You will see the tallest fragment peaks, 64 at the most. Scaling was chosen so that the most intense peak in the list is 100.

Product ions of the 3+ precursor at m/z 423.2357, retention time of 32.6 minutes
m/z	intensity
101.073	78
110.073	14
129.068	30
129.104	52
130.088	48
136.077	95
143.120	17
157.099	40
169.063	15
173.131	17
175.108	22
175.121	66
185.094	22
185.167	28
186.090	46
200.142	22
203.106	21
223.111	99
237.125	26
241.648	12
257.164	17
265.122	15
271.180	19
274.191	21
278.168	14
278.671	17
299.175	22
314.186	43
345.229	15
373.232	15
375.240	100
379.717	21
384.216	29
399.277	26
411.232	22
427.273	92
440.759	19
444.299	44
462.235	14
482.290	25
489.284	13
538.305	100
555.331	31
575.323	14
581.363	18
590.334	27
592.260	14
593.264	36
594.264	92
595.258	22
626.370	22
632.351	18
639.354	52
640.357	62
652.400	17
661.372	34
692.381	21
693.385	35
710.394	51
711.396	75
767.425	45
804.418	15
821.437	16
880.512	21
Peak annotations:
imm(Q) 101.073
imm(H) 110.073
a2 175.108
y1 175.121
b2-H2O 185.094
b2 203.106
y4++ 241.648
y3 345.229
y7++ 384.216
y8++ 440.759
b9++ 462.235
y4 482.290
y5 581.363
y6 652.400
y7 767.425
y8 880.512
Candidate sequences: {"TTGQLN(deam)AVHVAR": "near certain"}
Formula: C53H90N18O18 | Intensity explained: 20% | Bonds covered: 8 of 11 | Neutral mass: 1266.685 Da | Stretches of unproven order: G3-Q4, V10-A11

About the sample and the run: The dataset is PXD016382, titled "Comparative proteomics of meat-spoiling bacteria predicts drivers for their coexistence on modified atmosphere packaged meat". The sample: material: bacterial cells; medium: meat simulation medium; time: exponential growth phase. Cleaved with trypsin. MS2 spectra: HCD, acquired on Q Exactive HF-X.